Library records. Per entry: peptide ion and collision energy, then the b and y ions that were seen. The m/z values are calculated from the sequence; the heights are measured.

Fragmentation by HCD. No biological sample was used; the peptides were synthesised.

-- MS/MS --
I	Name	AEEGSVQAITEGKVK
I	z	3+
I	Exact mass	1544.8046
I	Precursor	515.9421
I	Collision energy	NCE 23
mass=673.3698; i=100.0; ann=y13++
mass=201.0870; i=30.0; ann=b2+
mass=608.8484; i=29.0; ann=y12++
mass=661.3879; i=9.0; ann=y6+
mass=737.8910; i=9.0; ann=y14++
mass=845.5091; i=4.0; ann=y8+
mass=330.1296; i=3.0; ann=b3+
mass=487.2875; i=3.0; ann=y9++
mass=536.8217; i=3.0; ann=y10++
mass=580.3377; i=3.0; ann=y11++
mass=774.4720; i=3.0; ann=y7+
mass=431.2976; i=2.0; ann=y4+
mass=560.3402; i=2.0; ann=y5+
mass=772.3472; i=2.0; ann=b8+
mass=973.5677; i=2.0; ann=y9+
mass=331.1976; i=1.0; ann=y6++
mass=387.7396; i=1.0; ann=y7++
mass=423.2582; i=1.0; ann=y8++

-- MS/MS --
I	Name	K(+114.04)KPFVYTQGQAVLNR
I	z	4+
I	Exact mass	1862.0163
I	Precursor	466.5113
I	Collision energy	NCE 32
mass=402.2459; i=100.0; ann=y3+
mass=572.3515; i=94.0; ann=y5+
mass=501.3144; i=64.0; ann=y4+
mass=289.1619; i=26.0; ann=y2+
mass=714.4297; i=24.0; ann=b5+
mass=877.4930; i=17.0; ann=b6+
mass=175.1190; i=16.0; ann=y1+
mass=757.4315; i=16.0; ann=y7+
mass=489.7740; i=15.0; ann=b7++
mass=371.2401; i=12.0; ann=b2+
mass=439.2502; i=9.0; ann=b6++
mass=553.8033; i=9.0; ann=b8++
mass=582.3140; i=9.0; ann=b9++
mass=700.4100; i=8.0; ann=y6+
mass=978.5407; i=8.0; ann=b7+
mass=201.6266; i=3.0; ann=y3++
mass=1163.6207; i=3.0; ann=b9+

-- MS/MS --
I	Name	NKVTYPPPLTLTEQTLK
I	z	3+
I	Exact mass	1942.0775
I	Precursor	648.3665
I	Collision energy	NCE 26
mass=606.3246; i=100.0; ann=b5+
mass=352.1923; i=89.0; ann=b6++
mass=669.3874; i=78.0; ann=y12++
mass=933.5251; i=71.0; ann=y8+
mass=719.3934; i=70.0; ann=y6+
mass=1143.6620; i=57.0; ann=y10+
mass=400.7187; i=36.0; ann=b7++
mass=620.8610; i=35.0; ann=y11++
mass=832.4775; i=35.0; ann=y7+
mass=449.2451; i=33.0; ann=b8++
mass=703.3774; i=22.0; ann=b6+
mass=1240.7147; i=21.0; ann=y11+
mass=618.3457; i=19.0; ann=y5+
mass=1046.6093; i=17.0; ann=y9+
mass=1010.5670; i=12.0; ann=b9+
mass=489.3031; i=10.0; ann=y4+
mass=556.3110; i=10.0; ann=b10++
mass=243.1452; i=9.0; ann=b2+
mass=1111.6146; i=9.0; ann=b10+
mass=443.2613; i=8.0; ann=b4+
mass=572.3346; i=8.0; ann=y10++
mass=147.1128; i=7.0; ann=y1+
mass=342.2136; i=7.0; ann=b3+
mass=505.7871; i=7.0; ann=b9++
mass=750.9191; i=4.0; ann=y13++
mass=800.4301; i=4.0; ann=b7+
mass=361.2445; i=3.0; ann=y3+

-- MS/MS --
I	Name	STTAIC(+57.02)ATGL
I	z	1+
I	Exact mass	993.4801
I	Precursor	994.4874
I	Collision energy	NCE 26
mass=521.2388; i=100.0; ann=y5+
mass=361.1718; i=70.0; ann=b4+
mass=474.2558; i=61.0; ann=b5+
mass=806.3713; i=42.0; ann=b8+
mass=705.3236; i=34.0; ann=b7+
mass=863.3928; i=23.0; ann=b9+
mass=290.1711; i=15.0; ann=y3+
mass=290.1347; i=6.0; ann=b3+

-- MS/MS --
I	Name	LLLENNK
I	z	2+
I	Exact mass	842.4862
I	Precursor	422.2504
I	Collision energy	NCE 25
mass=617.3253; i=100.0; ann=y5+
mass=227.1754; i=27.0; ann=b2+
mass=730.4094; i=20.0; ann=y6+
mass=504.2412; i=15.0; ann=y4+
mass=375.1987; i=8.0; ann=y3+
mass=309.1663; i=3.0; ann=y5++
mass=365.7083; i=3.0; ann=y6++
mass=261.1557; i=2.0; ann=y2+

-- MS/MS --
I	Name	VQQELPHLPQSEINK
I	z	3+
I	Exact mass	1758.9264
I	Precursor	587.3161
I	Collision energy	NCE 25
mass=766.9070; i=100.0; ann=y13++
mass=228.1343; i=63.0; ann=b2+
mass=581.8144; i=40.0; ann=y10++
mass=815.4258; i=35.0; ann=y7+
mass=702.8777; i=23.0; ann=y12++
mass=638.3564; i=13.0; ann=y11++
mass=408.2165; i=11.0; ann=y7++
mass=416.7192; i=9.0; ann=b7++
mass=830.9363; i=9.0; ann=y14++
mass=356.1928; i=7.0; ann=b3+
mass=473.2613; i=7.0; ann=b8++
mass=1162.6215; i=7.0; ann=y10+
mass=718.3730; i=6.0; ann=y6+
mass=261.1557; i=5.0; ann=y2+
mass=928.5098; i=5.0; ann=y8+
mass=533.2880; i=4.0; ann=y9++
mass=147.1128; i=3.0; ann=y1+
mass=374.2398; i=3.0; ann=y3+
mass=464.7585; i=3.0; ann=y8++
mass=485.2354; i=3.0; ann=b4+
mass=590.3144; i=3.0; ann=y5+
mass=598.3195; i=3.0; ann=b5+
mass=832.4312; i=2.0; ann=b7+
mass=945.5153; i=2.0; ann=b8+

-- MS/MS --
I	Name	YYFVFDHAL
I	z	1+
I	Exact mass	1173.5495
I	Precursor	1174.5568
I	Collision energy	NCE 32
mass=474.2024; i=100.0; ann=b3+
mass=327.1339; i=99.0; ann=b2+
mass=340.1979; i=87.0; ann=y3+
mass=972.4250; i=67.0; ann=b7+
mass=602.2933; i=45.0; ann=y5+
mass=1043.4622; i=45.0; ann=b8+
mass=455.2249; i=35.0; ann=y4+
mass=573.2708; i=28.0; ann=b4+
mass=835.3661; i=21.0; ann=b6+
mass=848.4301; i=19.0; ann=y7+
mass=701.3617; i=12.0; ann=y6+